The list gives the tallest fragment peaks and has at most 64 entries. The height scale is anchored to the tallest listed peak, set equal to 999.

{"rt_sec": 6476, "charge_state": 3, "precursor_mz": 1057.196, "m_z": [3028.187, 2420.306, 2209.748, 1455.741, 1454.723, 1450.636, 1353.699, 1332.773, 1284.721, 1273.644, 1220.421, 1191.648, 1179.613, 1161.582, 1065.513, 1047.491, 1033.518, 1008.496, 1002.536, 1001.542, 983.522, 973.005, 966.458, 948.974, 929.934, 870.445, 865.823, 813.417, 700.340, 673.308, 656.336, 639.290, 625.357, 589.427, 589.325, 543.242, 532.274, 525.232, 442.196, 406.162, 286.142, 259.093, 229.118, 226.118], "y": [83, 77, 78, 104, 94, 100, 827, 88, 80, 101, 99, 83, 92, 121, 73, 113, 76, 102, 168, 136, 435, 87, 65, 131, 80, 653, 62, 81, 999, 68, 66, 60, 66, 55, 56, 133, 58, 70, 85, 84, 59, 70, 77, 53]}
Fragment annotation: 700.340: y6+, 813.417: y7+, 870.445: y8+, 983.522: y9+, 1353.699: y12+, 1454.723: y13+, 1455.741: y25++, 259.093: b2+, 406.162: b3+, 1047.491: b8+, 1273.644: b10+, 229.118: VE internal, 286.142: TPS internal, 442.196: PDTQ internal, 543.242: PDTQT internal
Match: EEFVQWVELLPDTQTPSWLGLPNNAER picked at isotope +1 - 0.85 / EEFVQWVELLPDTQ[+0.9840]TPSWLGLPNNAER - 0.05
Deamidation and a 13C precursor both add about 1 Da.
PTMs: none; Elemental formula: C144H214N36O45; Theoretical neutral mass: 3167.5564 Da; Intensity explained: 62%; Bonds covered: 10 of 26; Neutral mass: 3168.566 Da (M+1 peak); Order not fixed by the main ion series: V4-E8, P11-Q14, P16-W18, P22-R27

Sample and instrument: Species of origin: Homo sapiens. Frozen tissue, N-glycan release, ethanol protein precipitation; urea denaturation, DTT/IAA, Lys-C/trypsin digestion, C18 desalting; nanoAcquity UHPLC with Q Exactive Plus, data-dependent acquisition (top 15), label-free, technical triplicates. Sample conditions: material: lung tissue; clinical group: adjacent non-malignant lung tissue; method: nanoLC-MS/MS, Q Exactive Plus, data-dependent, label-free. The digesting enzyme was trypsin. Acquired with HCD fragmentation.